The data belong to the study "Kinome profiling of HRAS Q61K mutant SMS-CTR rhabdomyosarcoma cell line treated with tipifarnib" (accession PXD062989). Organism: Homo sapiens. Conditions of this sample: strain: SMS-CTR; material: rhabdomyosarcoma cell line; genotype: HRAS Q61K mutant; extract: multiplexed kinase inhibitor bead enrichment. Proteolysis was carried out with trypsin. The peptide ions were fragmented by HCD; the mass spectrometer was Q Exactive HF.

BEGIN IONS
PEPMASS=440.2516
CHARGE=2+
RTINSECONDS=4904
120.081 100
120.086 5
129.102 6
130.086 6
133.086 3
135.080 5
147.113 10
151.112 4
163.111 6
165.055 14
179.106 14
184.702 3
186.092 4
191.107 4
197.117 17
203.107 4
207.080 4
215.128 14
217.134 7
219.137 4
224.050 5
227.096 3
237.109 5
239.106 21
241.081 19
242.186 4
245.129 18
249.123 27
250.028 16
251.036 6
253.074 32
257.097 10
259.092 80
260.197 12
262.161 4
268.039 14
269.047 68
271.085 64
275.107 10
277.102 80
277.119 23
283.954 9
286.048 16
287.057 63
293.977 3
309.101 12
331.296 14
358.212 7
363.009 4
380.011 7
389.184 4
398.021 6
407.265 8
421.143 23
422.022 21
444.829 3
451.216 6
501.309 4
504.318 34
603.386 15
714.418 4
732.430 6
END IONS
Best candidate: FEVPFLK (95%)
Modified residues: none
Calculated monoisotopic mass: 878.4902 Da
Bond coverage: 6 of 6
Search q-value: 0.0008
Protein: ADP-sugar pyrophosphatase (NUDT5, Q9UKK9)
Species: Homo sapiens
Precursor neutral mass: 878.489 Da
Peptide ends: one end was not made by the enzyme
Order not fixed by the main ion series: none
Peak annotations: imm(F) 120.081, y1-H2O 129.102, y1-NH3 130.086, y1 147.113, y2-H2O 242.186, a2 249.123, y2 260.197, b2 277.119, int. PFL 358.212, y3 407.265, y4 504.318, y5 603.386, y6-H2O 714.418, y6 732.430